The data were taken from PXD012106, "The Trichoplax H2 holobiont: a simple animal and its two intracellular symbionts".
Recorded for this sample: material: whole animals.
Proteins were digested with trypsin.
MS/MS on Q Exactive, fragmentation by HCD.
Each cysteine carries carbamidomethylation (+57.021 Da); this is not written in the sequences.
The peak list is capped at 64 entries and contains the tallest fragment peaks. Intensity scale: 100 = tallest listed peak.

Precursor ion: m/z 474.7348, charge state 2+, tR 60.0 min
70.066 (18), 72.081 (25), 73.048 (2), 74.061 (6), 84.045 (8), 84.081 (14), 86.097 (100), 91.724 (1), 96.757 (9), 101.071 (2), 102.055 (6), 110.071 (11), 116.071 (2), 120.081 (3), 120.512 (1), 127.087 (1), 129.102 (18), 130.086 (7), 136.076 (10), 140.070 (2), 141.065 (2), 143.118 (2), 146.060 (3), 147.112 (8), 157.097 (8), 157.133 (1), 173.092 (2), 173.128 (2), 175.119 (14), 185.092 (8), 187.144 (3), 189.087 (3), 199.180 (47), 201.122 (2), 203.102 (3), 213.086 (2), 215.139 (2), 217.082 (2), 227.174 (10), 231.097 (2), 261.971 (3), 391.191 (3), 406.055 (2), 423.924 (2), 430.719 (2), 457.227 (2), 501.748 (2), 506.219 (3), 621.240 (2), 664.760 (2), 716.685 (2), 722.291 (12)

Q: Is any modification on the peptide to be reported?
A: The answer is no.

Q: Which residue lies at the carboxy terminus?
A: The residue is arginine (R).

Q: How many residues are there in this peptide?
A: Residue count: 8.

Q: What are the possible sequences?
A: LITDDTDR, probability 99%

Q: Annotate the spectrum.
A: 86.097 [L/I immonium], 199.180 [a2], 175.119 [y1], 722.291 [y6], 227.174 [b2], 74.061 [T immonium], 189.087 [internal-TD-CO], 187.144 [internal-IT-CO], 506.219 [y4], 391.191 [y3], 217.082 [internal-TD], 215.139 [internal-IT], 621.240 [y5]

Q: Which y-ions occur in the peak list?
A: y1, y3, y4, y5 and y6.

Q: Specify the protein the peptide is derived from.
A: Uncharacterized protein (TRIADDRAFT_56747, B3RWH1, Trichoplax adhaerens), residues 211 to 218.

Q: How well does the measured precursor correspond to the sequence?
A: Error in ppm: -1.0 (calculated m/z 474.7353).

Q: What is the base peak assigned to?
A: The ion at m/z 86.097 is L/I immonium, corresponding to the immonium ion of leucine or isoleucine.